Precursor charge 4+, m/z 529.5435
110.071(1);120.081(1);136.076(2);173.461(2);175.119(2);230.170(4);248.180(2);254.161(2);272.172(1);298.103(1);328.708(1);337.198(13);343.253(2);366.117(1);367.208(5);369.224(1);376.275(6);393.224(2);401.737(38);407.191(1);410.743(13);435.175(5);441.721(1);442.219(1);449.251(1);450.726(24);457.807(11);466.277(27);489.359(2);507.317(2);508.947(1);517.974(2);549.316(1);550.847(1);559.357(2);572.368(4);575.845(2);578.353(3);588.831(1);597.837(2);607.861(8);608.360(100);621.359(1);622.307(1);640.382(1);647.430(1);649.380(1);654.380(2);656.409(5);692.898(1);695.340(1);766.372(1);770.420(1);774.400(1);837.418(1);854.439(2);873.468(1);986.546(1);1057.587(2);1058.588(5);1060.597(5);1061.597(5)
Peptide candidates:
#1 [TMT6plex]-LVK[TMT6plex]DWDPRT[Phospho]PPPR (prob. 0.98)
PTMs: a TMT 6/10/11-plex tag on the N-terminus, a TMT 6/10/11-plex tag on K3 and phosphorylation on T9
Chemical formula: C88[13C]8H154N23[15N]2O26P
Calculated monoisotopic mass: 2114.1444 Da
Matched intensity: 65%
Backbone bonds with an ion: 9 of 12
Protein match: Tektin-like protein 1 (TEKTL1, Q8IYK2)
Location: 480-492
Peaks accounted for:
110.071(1) <?>;120.081(1) <?>;136.076(2) <?>;173.461(2) <?>;175.119(2) <y1>;230.170(4) <cleaved tag>;248.180(2) <?>;254.161(2) <y2-18>;272.172(1) <y2>;298.103(1) <?>;328.708(1) <?>;337.198(13) <?>;343.253(2) <b1>;366.117(1) <?>;367.208(5) <?>;369.224(1) <y3>;376.275(6) <?>;393.224(2) <?>;401.737(38) <y7-98^2>;407.191(1) <?>;410.743(13) <?>;435.175(5) <int(PRT[Phospho])>;441.721(1) <y7-18^2>;442.219(1) <?>;449.251(1) <y4-17>;450.726(24) <y7^2>;457.807(11) <b4^2>;466.277(27) <y4>;489.359(2) <?>;507.317(2) <?>;508.947(1) <?>;517.974(2) <?>;549.316(1) <y5-98>;550.847(1) <b5^2>;559.357(2) <?>;572.368(4) <?>;575.845(2) <?>;578.353(3) <?>;588.831(1) <?>;597.837(2) <?>;607.861(8) <?>;608.360(100) <b6^2>;621.359(1) <?>;622.307(1) <?>;640.382(1) <?>;647.430(1) <?>;649.380(1) <?>;654.380(2) <?>;656.409(5) <?>;692.898(1) <?>;695.340(1) <?>;766.372(1) <?>;770.420(1) <?>;774.400(1) <int(K[TMT6plex]DWD)>;837.418(1) <y11^2>;854.439(2) <?>;873.468(1) <?>;986.546(1) <?>;1057.587(2) <?>;1058.588(5) <?>;1060.597(5) <?>;1061.597(5) <?>

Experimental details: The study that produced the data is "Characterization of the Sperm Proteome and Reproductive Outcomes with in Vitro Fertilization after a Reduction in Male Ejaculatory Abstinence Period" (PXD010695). Sample from Homo sapiens. Sample conditions: material: sperm from semen; clinical group: normal. Enzyme used for proteolysis: trypsin. Acquired on Orbitrap Fusion with HCD.